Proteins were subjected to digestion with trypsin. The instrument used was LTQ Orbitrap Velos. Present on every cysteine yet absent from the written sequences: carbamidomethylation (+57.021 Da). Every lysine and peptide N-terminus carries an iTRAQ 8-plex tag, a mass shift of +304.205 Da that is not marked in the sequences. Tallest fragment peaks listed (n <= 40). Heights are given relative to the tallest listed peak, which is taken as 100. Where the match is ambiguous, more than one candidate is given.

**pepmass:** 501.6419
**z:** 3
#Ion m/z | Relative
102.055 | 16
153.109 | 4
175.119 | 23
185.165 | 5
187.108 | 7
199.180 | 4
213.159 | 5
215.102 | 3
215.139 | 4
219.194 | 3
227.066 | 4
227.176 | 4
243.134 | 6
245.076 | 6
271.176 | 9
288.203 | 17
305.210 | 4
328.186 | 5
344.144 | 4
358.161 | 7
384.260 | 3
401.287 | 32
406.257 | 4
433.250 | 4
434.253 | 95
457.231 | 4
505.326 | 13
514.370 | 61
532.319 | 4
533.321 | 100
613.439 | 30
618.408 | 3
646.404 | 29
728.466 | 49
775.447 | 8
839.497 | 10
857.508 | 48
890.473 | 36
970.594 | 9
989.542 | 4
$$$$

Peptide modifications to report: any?
No modifications to list.

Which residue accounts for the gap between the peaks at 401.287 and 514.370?
A residue mass of 113.084, that of leucine or isoleucine (L/I), matches the observed gap of 113.083.

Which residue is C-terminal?
That is arginine (R).

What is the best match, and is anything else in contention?
* EVLEDVLILR, secure

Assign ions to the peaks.
102.055 immonium E | 175.119 y1 | 185.165 internal-VL-CO | 187.108 internal-DV-CO | 199.180 internal-LI-CO | 213.159 internal-VL | 215.102 internal-DV | 215.139 internal-LE-CO | 227.066 internal-ED-H2O | 227.176 internal-LI | 243.134 internal-LE | 245.076 internal-ED | 271.176 y2-NH3 | 288.203 y2 | 305.210 intact tag | 328.186 internal-DVL | 344.144 internal-EDV | 358.161 internal-LED | 384.260 y3-NH3 | 401.287 y3 | 406.257 a1 | 434.253 b1 | 457.231 internal-VLED | 505.326 a2 | 514.370 y4 | 533.321 b2 | 613.439 y5 | 618.408 a3 | 646.404 b3 | 728.466 y6 | 775.447 b4 | 839.497 y7-H2O | 857.508 y7 | 890.473 b5 | 970.594 y8 | 989.542 b6

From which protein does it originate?
Rho-GAP domain-containing protein (PTTT1_LOCUS26873, A0A8J9TEA1), residues 45 to 54.

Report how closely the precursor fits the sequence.
The m/z calculates to 501.6414, so the error is +1.1 ppm.